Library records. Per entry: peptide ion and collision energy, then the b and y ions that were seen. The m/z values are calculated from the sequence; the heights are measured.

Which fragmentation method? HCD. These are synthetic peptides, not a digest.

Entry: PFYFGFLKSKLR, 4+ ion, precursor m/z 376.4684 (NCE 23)
#1 144.605 | 1 <y2++>
#2 175.119 | 6 <y1>
#3 208.653 | 1 <y3++>
#4 211.147 | 1 <y5+++>
#5 245.128 | 35 <b2>
#6 248.841 | 4 <y6+++>
#7 252.169 | 1 <y4++>
#8 288.203 | 7 <y2>
#9 297.864 | 21 <y7+++>
#10 316.216 | 25 <y5++>
#11 316.871 | 13 <y8+++>
#12 365.894 | 3 <y9+++>
#13 372.758 | 100 <y6++>
#14 408.192 | 55 <b3>
#15 416.298 | 3 <y3>
#16 420.248 | 7 <y10+++>
#17 443.585 | 1 <b11+++>
#18 446.292 | 67 <y7++>
#19 469.271 | 9 <y11+++>
#20 474.803 | 100 <y8++>
#21 503.330 | 26 <y4>
#22 548.337 | 27 <y9++>
#23 555.260 | 10 <b4>
#24 608.332 | 1 <b10++>
#25 612.282 | 13 <b5>
#26 629.869 | 7 <y10++>
#27 631.425 | 11 <y5>
#28 744.509 | 2 <y6>
#29 759.350 | 1 <b6>

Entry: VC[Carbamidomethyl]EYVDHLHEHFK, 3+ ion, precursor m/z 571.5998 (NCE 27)
#1 147.113 | 4 <y1>
#2 260.106 | 31 <b2>
#3 294.181 | 8 <y2>
#4 349.174 | 1 <y5++>
#5 389.149 | 5 <b3>
#6 405.716 | 1 <y6++>
#7 431.240 | 7 <y3>
#8 452.187 | 2 <b7++>
#9 474.246 | 12 <y7++>
#10 508.729 | 1 <b8++>
#11 531.759 | 6 <y8++>
#12 552.212 | 3 <b4>
#13 560.283 | 6 <y4>
#14 581.294 | 12 <y9++>
#15 641.780 | 1 <b10++>
#16 651.281 | 1 <b5>
#17 662.825 | 36 <y10++>
#18 697.342 | 12 <y5>
#19 710.309 | 3 <b11++>
#20 727.347 | 100 <y11++>
#21 766.308 | 1 <b6>
#22 783.843 | 1 <b12++>
#23 807.362 | 97 <y12++>
#24 810.426 | 5 <y6>
#25 903.367 | 1 <b7>
#26 947.485 | 5 <y7>
#27 1062.512 | 5 <y8>
#28 1161.580 | 2 <y9>
#29 1324.643 | 1 <y10>

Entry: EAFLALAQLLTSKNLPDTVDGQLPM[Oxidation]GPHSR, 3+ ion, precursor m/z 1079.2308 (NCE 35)
#1 175.119 | 38 <y1>
#2 201.087 | 100 <b2>
#3 262.151 | 20 <y2>
#4 348.155 | 95 <b3>
#5 399.190 | 9 <y7++>
#6 461.239 | 22 <b4>
#7 496.263 | 22 <y4>
#8 532.277 | 47 <b5>
#9 553.284 | 42 <y5>
#10 645.361 | 22 <b6>
#11 797.372 | 82 <y7>
#12 844.456 | 9 <b8>
#13 910.456 | 16 <y8>
#14 1095.536 | 28 <y10>
#15 1210.563 | 13 <y11>
#16 1309.632 | 11 <y12>
#17 1622.759 | 10 <y15>

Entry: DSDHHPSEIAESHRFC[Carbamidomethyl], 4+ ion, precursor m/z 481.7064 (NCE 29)
#1 179.048 | 37 <y1>
#2 203.066 | 9 <b2>
#3 296.609 | 9 <b5++>
#4 310.142 | 17 <y4++>
#5 318.093 | 1 <b3>
#6 326.117 | 6 <y2>
#7 353.658 | 49 <y5++>
#8 388.652 | 4 <b7++>
#9 418.179 | 4 <y6++>
#10 444.872 | 100 <y11+++>
#11 453.173 | 24 <b8++>
#12 453.698 | 16 <y7++>
#13 455.152 | 17 <b4>
#14 490.558 | 7 <y12+++>
#15 509.715 | 18 <b9++>
#16 510.240 | 21 <y8++>
#17 533.570 | 7 <b14+++>
#18 536.244 | 23 <y13+++>
#19 545.233 | 15 <b10++>
#20 574.586 | 23 <y14+++>
#21 574.761 | 15 <y9++>
#22 582.592 | 3 <b15+++>
#23 592.211 | 34 <b5>
#24 603.597 | 10 <y15+++>
#25 609.755 | 14 <b11++>
#26 618.277 | 33 <y10++>
#27 619.277 | 26 <y4>
#28 666.804 | 33 <y11++>
#29 706.309 | 22 <y5>
#30 735.333 | 7 <y12++>
#31 835.352 | 13 <y6>
#32 905.338 | 5 <b8>
#33 906.389 | 15 <y7>
#34 1018.422 | 2 <b9>
#35 1019.473 | 3 <y8>
#36 1089.460 | 2 <b10>
#37 1235.547 | 2 <y10>

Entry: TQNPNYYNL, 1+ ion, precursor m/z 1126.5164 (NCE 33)
#1 230.114 | 100 <b2>
#2 246.145 | 19 <y2>
#3 344.156 | 58 <b3>
#4 718.315 | 33 <b6>
#5 783.367 | 59 <y6>

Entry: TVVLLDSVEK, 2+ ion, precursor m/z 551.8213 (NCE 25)
#1 147.113 | 1 <y1>
#2 201.123 | 62 <b2>
#3 276.155 | 2 <y2>
#4 300.192 | 22 <b3>
#5 375.224 | 1 <y3>
#6 402.229 | 1 <y7++>
#7 413.276 | 6 <b4>
#8 451.763 | 10 <y8++>
#9 462.256 | 4 <y4>
#10 501.298 | 1 <y9++>
#11 526.360 | 1 <b5>
#12 577.283 | 13 <y5>
#13 641.387 | 1 <b6>
#14 690.367 | 36 <y6>
#15 728.419 | 1 <b7>
#16 803.451 | 44 <y7>
#17 902.519 | 100 <y8>
#18 1001.588 | 1 <y9>

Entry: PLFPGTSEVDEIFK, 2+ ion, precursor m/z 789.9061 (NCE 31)
#1 147.113 | 5 <y1>
#2 211.144 | 100 <b2>
#3 294.181 | 11 <y2>
#4 358.213 | 29 <b3>
#5 407.265 | 2 <y3>
#6 455.265 | 2 <b4>
#7 536.308 | 6 <y4>
#8 611.304 | 34 <y11++>
#9 613.334 | 1 <b6>
#10 651.335 | 5 <y5>
#11 684.838 | 33 <y12++>
#12 750.403 | 5 <y6>
#13 829.409 | 1 <b8>
#14 879.446 | 4 <y7>
#15 966.478 | 7 <y8>
#16 1043.504 | 1 <b10>
#17 1067.526 | 6 <y9>
#18 1124.547 | 14 <y10>
#19 1172.547 | 3 <b11>
#20 1221.600 | 97 <y11>
#21 1285.631 | 1 <b12>
#22 1368.668 | 13 <y12>
#23 1481.752 | 2 <y13>

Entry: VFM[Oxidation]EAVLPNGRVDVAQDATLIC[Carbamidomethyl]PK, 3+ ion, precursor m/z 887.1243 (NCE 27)
#1 147.113 | 2 <y1>
#2 244.166 | 11 <y2>
#3 247.144 | 6 <b2>
#4 394.180 | 14 <b3>
#5 404.196 | 12 <y3>
#6 517.280 | 4 <y4>
#7 523.222 | 5 <b4>
#8 594.259 | 24 <b5>
#9 630.364 | 2 <y5>
#10 693.328 | 15 <b6>
#11 731.412 | 3 <y6>
#12 793.422 | 4 <y14++>
#13 802.449 | 7 <y7>
#14 806.412 | 8 <b7>
#15 878.954 | 9 <y16++>
#16 903.464 | 5 <b8>
#17 917.476 | 5 <y8>
#18 927.481 | 100 <y17++>
#19 984.023 | 55 <y18++>
#20 1033.557 | 44 <y19++>
#21 1069.075 | 25 <y20++>
#22 1116.572 | 3 <y10>
#23 1133.597 | 21 <y21++>
#24 1207.114 | 7 <y22++>
#25 1215.640 | 4 <y11>

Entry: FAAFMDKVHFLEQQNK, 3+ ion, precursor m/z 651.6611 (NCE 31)
#1 147.113 | 14 <y1>
#2 219.113 | 100 <b2>
#3 261.156 | 21 <y2>
#4 290.150 | 36 <b3>
#5 380.203 | 1 <y6++>
#6 389.214 | 6 <y3>
#7 437.218 | 3 <b4>
#8 517.273 | 12 <y4>
#9 522.267 | 11 <y8++>
#10 524.258 | 3 <b9++>
#11 571.801 | 3 <y9++>
#12 597.792 | 1 <b10++>
#13 635.849 | 13 <y10++>
#14 646.315 | 25 <y5>
#15 693.362 | 19 <y11++>
#16 718.855 | 2 <b12++>
#17 758.882 | 35 <y12++>
#18 759.400 | 52 <y6>
#19 782.884 | 2 <b13++>
#20 811.381 | 2 <b7>
#21 832.417 | 26 <y13++>
#22 846.914 | 2 <b14++>
#23 867.935 | 48 <y14++>
#24 903.454 | 15 <y15++>
#25 906.468 | 25 <y7>
#26 910.449 | 3 <b8>
#27 1043.527 | 28 <y8>
#28 1047.508 | 3 <b9>
#29 1142.595 | 9 <y9>
#30 1270.690 | 2 <y10>
#31 1385.717 | 3 <y11>
#32 1516.758 | 1 <y12>

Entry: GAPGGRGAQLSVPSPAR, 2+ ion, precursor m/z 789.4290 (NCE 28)
#1 175.119 | 52 <y1>
#2 340.162 | 9 <b5>
#3 343.209 | 10 <y3>
#4 496.263 | 44 <b6>
#5 527.294 | 58 <y5>
#6 713.394 | 14 <y7>
#7 725.400 | 54 <y15++>
#8 826.478 | 14 <y8>
#9 954.537 | 12 <y9>
#10 1051.564 | 100 <b12>
#11 1082.595 | 55 <y11>
#12 1235.649 | 28 <b14>
#13 1403.739 | 36 <b16>

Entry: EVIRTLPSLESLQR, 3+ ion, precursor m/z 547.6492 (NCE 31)
#1 175.119 | 14 <y1>
#2 229.118 | 4 <b2>
#3 303.178 | 17 <y2>
#4 356.721 | 2 <b6++>
#5 416.262 | 16 <y3>
#6 465.256 | 31 <y8++>
#7 498.303 | 2 <b4>
#8 503.294 | 86 <y4>
#9 599.351 | 12 <b5>
#10 632.336 | 100 <y5>
#11 650.373 | 6 <y11++>
#12 706.915 | 32 <y12++>
#13 712.435 | 48 <b6>
#14 745.420 | 28 <y6>
#15 756.449 | 2 <y13++>
#16 832.452 | 33 <y7>
#17 896.520 | 38 <b8>
#18 929.505 | 48 <y8>
#19 1009.604 | 12 <b9>
#20 1138.647 | 2 <b10>

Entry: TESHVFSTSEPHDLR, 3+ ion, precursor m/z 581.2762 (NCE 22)
#1 231.098 | 13 <b2>
#2 288.203 | 58 <y2>
#3 319.174 | 100 <y5++>
#4 403.230 | 3 <y3>
#5 455.188 | 11 <b4>
#6 477.736 | 5 <y8++>
#7 521.252 | 13 <y9++>
#8 540.289 | 10 <y4>
#9 553.243 | 9 <b10++>
#10 554.257 | 27 <b5>
#11 594.786 | 44 <y10++>
#12 637.342 | 68 <y5>
#13 644.320 | 26 <y11++>
#14 670.299 | 4 <b12++>
#15 701.325 | 4 <b6>
#16 712.849 | 19 <y12++>
#17 727.813 | 91 <b13++>
#18 756.365 | 51 <y13++>
#19 766.384 | 3 <y6>
#20 853.416 | 11 <y7>
#21 976.437 | 4 <b9>
#22 1105.480 | 31 <b10>